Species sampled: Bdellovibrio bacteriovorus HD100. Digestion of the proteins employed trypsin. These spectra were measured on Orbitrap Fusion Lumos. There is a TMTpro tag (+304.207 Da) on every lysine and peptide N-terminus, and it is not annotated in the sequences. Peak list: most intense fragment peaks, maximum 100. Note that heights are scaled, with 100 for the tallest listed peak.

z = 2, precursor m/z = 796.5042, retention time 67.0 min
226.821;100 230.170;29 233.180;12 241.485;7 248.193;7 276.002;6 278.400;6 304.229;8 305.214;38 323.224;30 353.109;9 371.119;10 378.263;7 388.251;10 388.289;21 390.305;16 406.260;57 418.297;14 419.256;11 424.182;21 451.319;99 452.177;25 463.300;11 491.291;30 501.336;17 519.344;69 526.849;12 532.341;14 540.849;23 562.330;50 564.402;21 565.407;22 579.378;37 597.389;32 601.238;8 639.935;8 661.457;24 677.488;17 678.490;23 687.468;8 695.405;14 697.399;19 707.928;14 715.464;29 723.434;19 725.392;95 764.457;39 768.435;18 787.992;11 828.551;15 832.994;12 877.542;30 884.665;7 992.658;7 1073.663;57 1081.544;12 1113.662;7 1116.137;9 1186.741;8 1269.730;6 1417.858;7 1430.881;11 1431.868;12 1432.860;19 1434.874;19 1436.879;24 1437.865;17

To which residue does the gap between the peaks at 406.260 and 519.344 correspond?
They sit 113.084 apart, and that matches leucine or isoleucine (L/I) (residue mass 113.084).

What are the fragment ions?
- 451.319: y1
- 519.344: b2
- 1073.663: y7
- 406.260: b1
- 764.457: y4
- 305.214: cleaved tag
- 579.378: y2
- 877.542: y5
- 715.464: b4
- 501.336: b2-H2O
- 828.551: b5
- 787.992: p-NH3^2
- 687.468: a4
- 1186.741: y8
- 378.263: a1

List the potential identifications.
TLPVLGQQK
Conf.: very strong

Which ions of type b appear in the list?
b1, b2, b4 and b5.

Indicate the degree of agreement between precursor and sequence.
The theoretical value, m/z 796.5050, yields a relative error of -1.0 ppm.